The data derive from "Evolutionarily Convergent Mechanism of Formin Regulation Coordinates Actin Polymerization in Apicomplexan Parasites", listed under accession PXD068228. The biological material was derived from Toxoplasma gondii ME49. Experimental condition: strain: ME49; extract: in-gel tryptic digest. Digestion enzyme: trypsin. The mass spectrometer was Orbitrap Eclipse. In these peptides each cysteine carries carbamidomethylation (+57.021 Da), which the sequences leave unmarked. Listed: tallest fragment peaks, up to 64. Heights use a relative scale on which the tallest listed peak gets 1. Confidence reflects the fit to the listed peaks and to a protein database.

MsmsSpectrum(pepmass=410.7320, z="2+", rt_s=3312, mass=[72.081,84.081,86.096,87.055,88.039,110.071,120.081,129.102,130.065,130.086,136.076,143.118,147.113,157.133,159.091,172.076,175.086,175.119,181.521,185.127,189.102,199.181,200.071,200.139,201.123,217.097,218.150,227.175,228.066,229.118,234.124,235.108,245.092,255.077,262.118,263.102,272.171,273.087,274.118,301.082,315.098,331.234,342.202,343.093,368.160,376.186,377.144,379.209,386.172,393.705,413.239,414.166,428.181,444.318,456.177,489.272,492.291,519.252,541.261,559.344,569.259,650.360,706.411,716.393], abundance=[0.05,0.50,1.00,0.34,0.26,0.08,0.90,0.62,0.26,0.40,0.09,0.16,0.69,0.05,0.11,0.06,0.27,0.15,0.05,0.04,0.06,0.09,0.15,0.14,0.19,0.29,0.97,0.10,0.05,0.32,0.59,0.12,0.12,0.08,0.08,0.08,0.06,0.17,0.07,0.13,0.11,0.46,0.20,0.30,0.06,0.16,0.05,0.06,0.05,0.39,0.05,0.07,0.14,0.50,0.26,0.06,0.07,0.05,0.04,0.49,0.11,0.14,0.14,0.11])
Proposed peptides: {"NFDLLAK": "confident"}
Elemental formula: C38H61N9O11 | Intensity explained: 69% | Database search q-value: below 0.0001 | Observed mass: 819.449 Da
Fragment matches:
- y1+, 147.113
- y2+, 218.150
- y3+, 331.234
- y4+, 444.318
- y5+, 559.344
- y6+, 706.411
- b2+, 262.118
- b3+, 377.144
- y1-H2O+, 129.102
- y1-NH3+, 130.086
- y2-H2O+, 200.139
- y2-NH3+, 201.123
- b2-NH3+, 245.092
- a1+, 87.055
- a2+, 234.124
- internal LA-CO, 157.133
- internal LA, 185.127
- internal LL-CO, 199.181
- internal LL, 227.175
- internal DL, 229.118
- internal FD-CO, 235.108
- internal FD, 263.102
- internal DLL, 342.202
- internal FDL, 376.186
- internal DLLA, 413.239
- internal FDLL, 489.272
- imm(K-NH3), 84.081
- imm(L/I), 86.096
- imm(D), 88.039
- imm(F), 120.081